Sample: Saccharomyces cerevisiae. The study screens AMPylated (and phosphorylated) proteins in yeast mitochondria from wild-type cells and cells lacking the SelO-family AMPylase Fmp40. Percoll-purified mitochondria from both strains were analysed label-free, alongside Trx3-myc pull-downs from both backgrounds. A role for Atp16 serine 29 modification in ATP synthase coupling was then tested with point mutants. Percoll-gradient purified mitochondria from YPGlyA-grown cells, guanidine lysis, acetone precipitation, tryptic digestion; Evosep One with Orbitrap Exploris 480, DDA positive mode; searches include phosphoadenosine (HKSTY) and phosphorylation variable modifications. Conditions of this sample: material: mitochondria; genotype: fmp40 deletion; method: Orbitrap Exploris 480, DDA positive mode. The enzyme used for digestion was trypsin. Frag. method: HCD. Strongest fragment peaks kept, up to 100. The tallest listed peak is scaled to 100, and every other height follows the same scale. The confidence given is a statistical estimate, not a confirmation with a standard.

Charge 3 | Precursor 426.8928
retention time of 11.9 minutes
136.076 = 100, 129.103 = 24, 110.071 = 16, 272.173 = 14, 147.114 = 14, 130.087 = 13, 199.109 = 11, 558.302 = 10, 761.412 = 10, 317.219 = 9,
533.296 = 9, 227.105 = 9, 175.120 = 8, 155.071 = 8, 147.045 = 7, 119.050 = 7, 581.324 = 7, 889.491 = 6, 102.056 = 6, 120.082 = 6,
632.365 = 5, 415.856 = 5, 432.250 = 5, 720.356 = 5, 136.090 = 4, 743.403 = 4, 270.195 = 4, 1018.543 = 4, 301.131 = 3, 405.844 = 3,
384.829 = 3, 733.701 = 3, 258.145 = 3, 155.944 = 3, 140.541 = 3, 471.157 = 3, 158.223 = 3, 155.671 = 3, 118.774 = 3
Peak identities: [(147.114, "y1 +K"), (317.219, "y3 +GI"), (432.250, "y4 +N[+0.9840]"), (533.296, "y5 +T"), (632.365, "y6 +V"), (761.412, "y7 +E"), (889.491, "y8 +K"), (1018.543, "y9 +E"), (558.302, "y10^2+ +P"), (129.103, "y1-18"), (130.087, "y1-17"), (258.145, "y5-18^2+"), (743.403, "y7-18"), (199.109, "int(PE-28)"), (227.105, "int(PE)"), (102.056, "imm E"), (136.076, "imm Y")]
Best hit: YPEKEVTN[+0.9840]GIK, near certain
Mods: deamidation on N8
Chemical formula: C57H91N13O20
Mass error: +4.9 ppm
Share of listed intensity explained: 67%
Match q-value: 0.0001
Protein: Mitochondrial chaperone TCM62 (TCM62, P38228)
Protein positions: 141-151
Neutral mass: 1277.657 Da
Residues the ladder does not order: G9-I10